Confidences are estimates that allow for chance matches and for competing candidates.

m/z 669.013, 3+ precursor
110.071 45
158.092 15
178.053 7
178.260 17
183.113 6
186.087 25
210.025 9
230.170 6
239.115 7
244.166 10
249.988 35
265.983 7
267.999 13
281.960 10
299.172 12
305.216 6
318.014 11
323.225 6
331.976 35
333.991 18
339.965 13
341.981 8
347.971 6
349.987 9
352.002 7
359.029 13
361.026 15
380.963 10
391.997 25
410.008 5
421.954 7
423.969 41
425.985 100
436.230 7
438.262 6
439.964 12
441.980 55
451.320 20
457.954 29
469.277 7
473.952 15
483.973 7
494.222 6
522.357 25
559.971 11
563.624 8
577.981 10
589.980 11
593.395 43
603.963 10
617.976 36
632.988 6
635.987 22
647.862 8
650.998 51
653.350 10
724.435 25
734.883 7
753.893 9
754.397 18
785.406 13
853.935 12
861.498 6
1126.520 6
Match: NAIHTYTQAGSHMAAK[TMTpro] (confidence 0.99)
Modified residues: a TMTpro tag on K16
Formula: C80[13C]7H138N24[15N]2O26S
Cleavages seen: 10 of 15
Source protein: Catalase (Cat, P24270)
Species: Mus musculus
Precursor neutral mass: 2004.017 Da
Order taken from the database: N1-A2, T7-S11
Fragment matches:
  451.32 y1
  522.36 y2
  593.40 y3
  724.44 y4
  861.50 y5
  653.35 y10(2+)
  734.88 y11(2+)
  785.41 y12(2+)
  853.94 y13(2+)
  186.09 b2
  299.17 b3
  436.23 b4
  1126.52 b11-H2O
  158.09 a2
  494.22 internal TYTQ
  110.07 imm(H)
  305.22 whole tag

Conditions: The sample was prepared from Mus musculus. The sample: material: heart. Protease: trypsin. MS/MS on Orbitrap Fusion Lumos, fragmentation by HCD.